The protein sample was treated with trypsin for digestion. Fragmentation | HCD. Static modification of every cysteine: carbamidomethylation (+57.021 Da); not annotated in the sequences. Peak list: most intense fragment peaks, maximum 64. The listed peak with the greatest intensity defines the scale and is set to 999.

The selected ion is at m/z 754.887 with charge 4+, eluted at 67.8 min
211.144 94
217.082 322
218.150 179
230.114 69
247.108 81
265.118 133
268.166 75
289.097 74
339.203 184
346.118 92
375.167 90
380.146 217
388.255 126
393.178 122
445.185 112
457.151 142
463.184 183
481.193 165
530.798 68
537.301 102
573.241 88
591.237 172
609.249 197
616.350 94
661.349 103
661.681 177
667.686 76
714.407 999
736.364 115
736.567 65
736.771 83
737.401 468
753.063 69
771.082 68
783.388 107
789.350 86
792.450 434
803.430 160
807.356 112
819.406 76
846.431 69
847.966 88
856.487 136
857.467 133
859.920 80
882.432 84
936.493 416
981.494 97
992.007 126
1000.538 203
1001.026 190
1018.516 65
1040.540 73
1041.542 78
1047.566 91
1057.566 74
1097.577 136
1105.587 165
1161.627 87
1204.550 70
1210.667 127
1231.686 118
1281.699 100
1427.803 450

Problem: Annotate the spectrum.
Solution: 218.150 y2 +AK, 388.255 y4 +GI, 1047.566 y10, 1231.686 y12 +AL, 616.350 y12^2+, 1427.803 y14 +PV, 714.407 y14^2+, 792.450 y16^2+ +GV, 856.487 y17^2+ +Q, 936.493 y18^2+ +C, 1000.538 y19^2+ +Q, 1105.587 y21^2+ +PI, 737.401 y21^3+, 771.082 y22^3+ +T, 803.430 y23^3+ +P, 217.082 b2 +SE, 380.146 b3 +Y, 481.193 b4 +T, 609.249 b5 +Q, 807.356 b7 +PT, 847.966 y17-NH3^2+, 992.007 y19-NH3^2+, 463.184 b4-H2O, 591.237 b5-H2O, 789.350 b7-H2O, 211.144 int. PI, 230.114 int. TQ, 247.108 int. YT-H2O, 265.118 int. YT, 268.166 int. PVA, 289.097 int. QC, 339.203 int. PIQ, 346.118 int. CQG, 375.167 int. YTQ-H2O, 393.178 int. YTQ, 445.185 int. CQGV, 537.301 int. PTPIQ

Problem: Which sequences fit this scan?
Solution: SEYTQPTPIQCQGVPVALSGRDMIGIAK (confident)